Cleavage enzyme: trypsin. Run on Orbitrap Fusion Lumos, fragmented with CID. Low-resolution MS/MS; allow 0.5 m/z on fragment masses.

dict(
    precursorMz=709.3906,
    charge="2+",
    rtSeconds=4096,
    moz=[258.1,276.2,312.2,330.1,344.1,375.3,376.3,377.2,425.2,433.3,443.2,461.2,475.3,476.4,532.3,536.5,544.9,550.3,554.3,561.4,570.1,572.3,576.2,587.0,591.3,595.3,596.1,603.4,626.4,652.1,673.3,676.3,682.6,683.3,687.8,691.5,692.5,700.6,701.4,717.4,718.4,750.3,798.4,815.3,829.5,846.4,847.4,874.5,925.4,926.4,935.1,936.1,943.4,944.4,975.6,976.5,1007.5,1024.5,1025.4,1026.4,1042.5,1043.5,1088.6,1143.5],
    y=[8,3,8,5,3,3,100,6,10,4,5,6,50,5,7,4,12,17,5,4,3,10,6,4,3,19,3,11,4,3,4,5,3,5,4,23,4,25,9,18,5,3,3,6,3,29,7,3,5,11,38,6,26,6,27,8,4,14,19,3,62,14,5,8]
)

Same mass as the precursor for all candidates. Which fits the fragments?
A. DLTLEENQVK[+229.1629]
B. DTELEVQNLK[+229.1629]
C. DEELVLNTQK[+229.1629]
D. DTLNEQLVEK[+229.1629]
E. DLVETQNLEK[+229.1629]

DLTLEENQVK[+229.1629], labeled A. b and y ions with a match: 17 for A, 7 for B, 4 for C, 8 for D and 4 for E.

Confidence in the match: very high, 99%
Labelled peaks:
376.3	y1+
475.3	y2+
603.4	y3+
717.4	y4+
846.4	y5+
975.6	y6+
1088.6	y7+
544.9	y7++
595.3	y8++
330.1	b3+
443.2	b4+
572.3	b5+
701.4	b6+
815.3	b7+
943.4	b8+
1042.5	b9+
829.5	y5-NH3+
312.2	b3-H2O+
425.2	b4-H2O+
554.3	b5-H2O+
683.3	b6-H2O+
798.4	b7-NH3+
925.4	b8-H2O+
926.4	b8-NH3+
1024.5	b9-H2O+
1025.4	b9-NH3+
673.3	a6+
700.6	prec-H2O++
377.2	y1+ iso1
476.4	y2+ iso1
718.4	y4+ iso1
847.4	y5+ iso1
944.4	b8+ iso1
976.5	y6+ iso1
1026.4	b9-NH3+ iso1
1043.5	b9+ iso1